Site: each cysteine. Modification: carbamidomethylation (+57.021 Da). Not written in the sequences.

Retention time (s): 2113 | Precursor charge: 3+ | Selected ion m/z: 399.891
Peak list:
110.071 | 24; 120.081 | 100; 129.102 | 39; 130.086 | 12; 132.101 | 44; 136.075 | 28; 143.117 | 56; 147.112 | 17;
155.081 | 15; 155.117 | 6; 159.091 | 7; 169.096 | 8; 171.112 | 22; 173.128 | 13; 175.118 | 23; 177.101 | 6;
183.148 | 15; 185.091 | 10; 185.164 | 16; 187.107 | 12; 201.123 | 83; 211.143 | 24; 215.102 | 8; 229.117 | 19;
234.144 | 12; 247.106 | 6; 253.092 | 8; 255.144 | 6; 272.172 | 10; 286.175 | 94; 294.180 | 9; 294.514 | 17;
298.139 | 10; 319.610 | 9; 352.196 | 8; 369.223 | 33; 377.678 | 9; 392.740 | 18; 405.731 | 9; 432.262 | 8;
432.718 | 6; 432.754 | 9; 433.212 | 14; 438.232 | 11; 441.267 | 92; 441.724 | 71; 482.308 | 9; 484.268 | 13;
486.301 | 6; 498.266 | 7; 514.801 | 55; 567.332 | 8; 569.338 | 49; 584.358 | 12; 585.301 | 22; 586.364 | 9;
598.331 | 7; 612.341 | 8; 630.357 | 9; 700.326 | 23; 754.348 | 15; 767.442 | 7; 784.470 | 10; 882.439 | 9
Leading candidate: KPYGIAHDIAL - toss-up, 60%
Measured neutral mass: 1196.651 Da
Identified fragments: immonium H 110.071, y1 132.101, immonium Y 136.075, b8-H2O++ 432.718, b8-NH3++ 433.212, b8++ 441.724, b9++ 498.266, b6-H2O 612.341, b6 630.357, b8 882.439

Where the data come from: organism=Actinia fragacea. Experimental condition: extract: SDT buffer protein extract, trypsin digest. The digestion used trypsin. These are HCD spectra acquired on Q Exactive HF.